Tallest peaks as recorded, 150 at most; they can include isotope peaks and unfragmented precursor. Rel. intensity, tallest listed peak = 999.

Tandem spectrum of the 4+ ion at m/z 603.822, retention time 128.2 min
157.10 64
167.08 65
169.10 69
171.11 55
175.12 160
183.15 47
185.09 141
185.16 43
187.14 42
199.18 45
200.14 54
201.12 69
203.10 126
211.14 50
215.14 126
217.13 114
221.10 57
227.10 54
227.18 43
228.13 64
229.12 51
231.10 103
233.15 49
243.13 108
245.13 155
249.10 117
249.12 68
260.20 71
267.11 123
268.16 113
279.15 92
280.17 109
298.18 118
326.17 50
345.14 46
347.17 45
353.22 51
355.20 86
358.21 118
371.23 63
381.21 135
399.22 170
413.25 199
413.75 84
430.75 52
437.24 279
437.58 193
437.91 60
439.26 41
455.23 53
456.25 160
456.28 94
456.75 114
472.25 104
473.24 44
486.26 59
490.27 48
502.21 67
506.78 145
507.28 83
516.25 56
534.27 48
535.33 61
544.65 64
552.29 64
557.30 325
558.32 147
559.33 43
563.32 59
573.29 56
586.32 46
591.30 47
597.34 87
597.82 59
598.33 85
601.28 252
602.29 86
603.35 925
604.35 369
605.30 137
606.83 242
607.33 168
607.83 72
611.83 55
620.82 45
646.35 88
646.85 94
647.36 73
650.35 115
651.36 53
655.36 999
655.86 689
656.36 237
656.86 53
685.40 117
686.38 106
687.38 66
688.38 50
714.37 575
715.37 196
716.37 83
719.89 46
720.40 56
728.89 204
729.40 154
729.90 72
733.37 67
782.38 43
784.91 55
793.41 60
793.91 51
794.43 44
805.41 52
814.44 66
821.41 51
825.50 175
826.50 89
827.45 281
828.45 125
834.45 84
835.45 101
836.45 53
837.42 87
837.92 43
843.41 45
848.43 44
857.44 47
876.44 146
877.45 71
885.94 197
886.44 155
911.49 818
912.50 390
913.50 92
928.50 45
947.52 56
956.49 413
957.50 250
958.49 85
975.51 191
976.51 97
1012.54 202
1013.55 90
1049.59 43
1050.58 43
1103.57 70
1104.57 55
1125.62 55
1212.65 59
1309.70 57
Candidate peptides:
* KEDEVLLEFPSLTPEKPLGDR (confidence 99%)
Modifications: none
Molecular formula: C108H174N26O36
Calculated mass: 2411.2584 Da
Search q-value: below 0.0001
Protein: Uncharacterized protein aq_820 (aq_820, O67001)
Taxon: Aquifex aeolicus
Residues the ladder does not order: K1-E4, P17-L18, G19-D20
Ion assignments: 175.12 (y1), 347.17 (y3), 557.30 (y5), 279.15 (y5++), 685.40 (y6), 814.44 (y7), 911.49 (y8), 456.25 (y8++), 1012.54 (y9), 506.78 (y9++), 1125.62 (y10), 563.32 (y10++), 1212.65 (y11), 606.83 (y11++), 1309.70 (y12), 655.36 (y12++), 437.24 (y12+++), 728.89 (y13++), 486.26 (y13+++), 793.41 (y14++), 502.21 (b4), 601.28 (b5), 714.37 (b6), 827.45 (b7), 956.49 (b8), 1103.57 (b9), 597.82 (y11-H2O++), 646.35 (y12-H2O++), 719.89 (y13-H2O++), 947.52 (y17-NH3++), 573.29 (a5), 928.50 (a8), 157.10 (PS-CO internal), 167.08 (PS-H2O internal), 171.11 (LG internal), 183.15 (PL-CO internal), 185.09 (PS internal), 187.14 (LT-CO internal), 199.18 (LL-CO internal), 201.12 (SL internal), 211.14 (PL internal), 215.14 (LT internal), 217.13 (FP-CO internal), 227.10 (PE internal), 227.18 (LL internal), 229.12 (EV internal), 243.13 (LE internal), 245.13 (FP internal), 268.16 (PLG internal), 280.17 (PSL-H2O internal), 298.18 (PSL internal), 355.20 (PEK internal), 399.22 (PSLT internal), 437.58 (y12+++ isotope), 437.91 (y12+++ 2nd isotope), 456.75 (y8++ isotope), 507.28 (y9++ isotope), 598.33 (y11-H2O++ isotope), 602.29 (b5 isotope), 607.33 (y11++ isotope), 607.83 (y11++ 2nd isotope), 646.85 (y12-H2O++ isotope), 647.36 (y12-H2O++ 2nd isotope), 655.86 (y12++ isotope), 656.36 (y12++ 2nd isotope), 656.86 (y12++ 3rd isotope), 715.37 (b6 isotope), 716.37 (b6 2nd isotope), 720.40 (y13-H2O++ isotope), 729.40 (y13++ isotope), 729.90 (y13++ 2nd isotope), 793.91 (y14++ isotope), 828.45 (b7 isotope), 912.50 (y8 isotope), 913.50 (y8 2nd isotope), 957.50 (b8 isotope), 958.49 (b8 2nd isotope), 1013.55 (y9 isotope), 1104.57 (b9 isotope)

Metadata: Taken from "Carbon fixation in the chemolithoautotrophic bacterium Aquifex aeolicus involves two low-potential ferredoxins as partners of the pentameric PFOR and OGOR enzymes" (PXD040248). The sample is from Aquifex aeolicus. Sample details: strain: VF5; material: cells; medium: SME mineral medium with thiosulfate under H2/CO2; time: late exponential phase; extract: total protein extract (5% SDS), S-Trap digestion. Protease for the digest: trypsin. How were the spectra acquired? On Q Exactive, using HCD.